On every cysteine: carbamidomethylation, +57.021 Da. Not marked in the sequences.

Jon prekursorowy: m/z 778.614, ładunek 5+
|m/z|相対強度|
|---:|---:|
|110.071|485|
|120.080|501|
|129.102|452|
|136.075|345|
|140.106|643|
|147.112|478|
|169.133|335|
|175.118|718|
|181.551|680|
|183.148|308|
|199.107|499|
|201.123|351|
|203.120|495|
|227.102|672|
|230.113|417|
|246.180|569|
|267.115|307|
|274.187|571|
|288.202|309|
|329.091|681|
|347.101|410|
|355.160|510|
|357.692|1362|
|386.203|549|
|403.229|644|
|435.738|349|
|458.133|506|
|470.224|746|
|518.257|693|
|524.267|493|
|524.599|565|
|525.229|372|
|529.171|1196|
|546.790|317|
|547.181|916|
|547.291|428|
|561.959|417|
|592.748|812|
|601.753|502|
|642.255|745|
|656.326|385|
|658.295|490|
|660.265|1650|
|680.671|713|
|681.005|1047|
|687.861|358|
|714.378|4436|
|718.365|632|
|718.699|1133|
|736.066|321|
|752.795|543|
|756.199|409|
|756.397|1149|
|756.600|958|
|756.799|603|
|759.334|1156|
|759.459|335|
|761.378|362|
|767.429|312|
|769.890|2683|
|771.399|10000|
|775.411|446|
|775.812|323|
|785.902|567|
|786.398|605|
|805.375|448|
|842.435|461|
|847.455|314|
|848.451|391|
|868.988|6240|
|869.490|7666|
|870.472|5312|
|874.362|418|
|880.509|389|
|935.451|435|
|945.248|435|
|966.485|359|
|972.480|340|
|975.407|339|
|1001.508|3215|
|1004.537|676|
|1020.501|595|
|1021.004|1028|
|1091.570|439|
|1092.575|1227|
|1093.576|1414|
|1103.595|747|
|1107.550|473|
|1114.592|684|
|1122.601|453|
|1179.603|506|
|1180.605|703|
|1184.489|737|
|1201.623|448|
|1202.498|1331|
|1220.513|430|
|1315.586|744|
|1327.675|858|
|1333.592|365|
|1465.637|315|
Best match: IPEQSVLLLHACAHNPTGVDPRPEQWK[Propionyl]EIATVVK
Confidence: 25%
Measured neutral mass: 3888.034 Da
Assigned peaks: 110.071 imm(H); 129.102 y1-H2O; 147.112 y1; 183.148 a2; 246.180 y2; 561.959 b15³⁺; 718.365 b20³⁺; 718.699 b20³⁺ iso1; 736.066 y19³⁺; 759.459 y7; 767.429 b7; 842.435 b15²⁺; 868.988 y14²⁺; 869.490 y14²⁺ iso1; 880.509 b8; 1004.537 y17²⁺; 1103.595 y19²⁺

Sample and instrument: Species in the dataset: Escherichia coli and Homo sapiens. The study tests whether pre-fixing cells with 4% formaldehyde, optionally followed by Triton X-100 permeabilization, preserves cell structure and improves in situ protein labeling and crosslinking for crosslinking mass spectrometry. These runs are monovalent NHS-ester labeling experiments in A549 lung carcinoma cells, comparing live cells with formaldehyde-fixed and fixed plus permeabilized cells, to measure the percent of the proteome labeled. Recorded for this sample: strain: A549; material: cells; treatment: no fixation; dose: 1 mM labeling reagent; time: 30 min labeling; medium: Ham's F-12K with 10% FBS. Cleaved with trypsin. The peptide ions were fragmented by HCD; the mass spectrometer was Orbitrap Eclipse.